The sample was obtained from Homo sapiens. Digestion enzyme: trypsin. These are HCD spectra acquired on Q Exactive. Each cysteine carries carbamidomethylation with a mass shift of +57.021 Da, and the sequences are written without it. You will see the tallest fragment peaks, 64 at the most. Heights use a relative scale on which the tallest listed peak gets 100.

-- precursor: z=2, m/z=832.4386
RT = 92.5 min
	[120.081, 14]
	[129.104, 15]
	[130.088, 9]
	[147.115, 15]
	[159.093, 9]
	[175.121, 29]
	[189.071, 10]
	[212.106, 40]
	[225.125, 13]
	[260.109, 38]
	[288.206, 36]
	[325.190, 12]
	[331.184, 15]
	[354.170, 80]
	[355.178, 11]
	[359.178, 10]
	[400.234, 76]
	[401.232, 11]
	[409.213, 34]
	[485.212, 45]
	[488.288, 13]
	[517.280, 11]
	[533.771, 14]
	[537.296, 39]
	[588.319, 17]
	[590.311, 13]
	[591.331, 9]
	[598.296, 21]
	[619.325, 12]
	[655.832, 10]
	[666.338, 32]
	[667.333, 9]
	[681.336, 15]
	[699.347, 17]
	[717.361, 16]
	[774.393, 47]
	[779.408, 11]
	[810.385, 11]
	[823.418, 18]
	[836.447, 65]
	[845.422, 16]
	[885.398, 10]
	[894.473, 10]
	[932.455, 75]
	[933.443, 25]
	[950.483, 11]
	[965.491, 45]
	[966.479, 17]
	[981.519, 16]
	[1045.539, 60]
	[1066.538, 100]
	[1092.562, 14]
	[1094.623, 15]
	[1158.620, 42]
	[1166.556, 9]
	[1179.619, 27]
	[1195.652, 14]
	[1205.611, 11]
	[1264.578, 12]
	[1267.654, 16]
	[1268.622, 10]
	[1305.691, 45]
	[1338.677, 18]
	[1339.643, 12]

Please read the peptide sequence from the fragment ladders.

The precursor ion (m/z 832.4386, charge 2+) has a neutral mass of 1662.863 Da.

Start at 19.018 (water plus a proton) and follow the y series from the C-terminus:
y1 175.121: +156.103 = R
y2 288.206: +113.085 = L/I
y(n) 517.280: +229.074 = a gap (could be D + N, in either order)
y(n) 588.319: +71.039 = A
y(n) 717.361: +129.042 = E
y(n) 845.422: +128.061 = Q
y(n) 932.455: +87.033 = S
y(n) 1045.539: +113.084 = L/I
y(n) 1158.620: +113.081 = L/I
y(n) 1305.691: +147.071 = F
Taking the last y ion from MH+ leaves 358.18 = unidentified residues

We read the b series from the N-terminus, starting from a proton (1.007):
b2 189.071: +188.064 = a gap (could be G + M, or S + T, in either order)
b3 260.109: +71.038 = A
b4 359.178: +99.069 = V

These singly charged ions give only part of the sequence: [gap 188.064]AVFLLSQEA[gap 229.074]LR. Read L as L or I.

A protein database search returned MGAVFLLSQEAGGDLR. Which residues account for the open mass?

188.064 Da is MG, whose residues add up to 188.062.
229.074 Da is GGD, whose residues add up to 229.070.
The peptide's calculated mass is 1662.840 Da.

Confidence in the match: 99%
Fragment annotation:
120.081  F immonium
175.121  y1
189.071  b2
260.109  b3
288.206  y2
331.184  a4
359.178  b4
517.280  y5
588.319  y6
699.347  y7-H2O
717.361  y7
845.422  y8
932.455  y9
1045.539  y10
1158.620  y11
1305.691  y12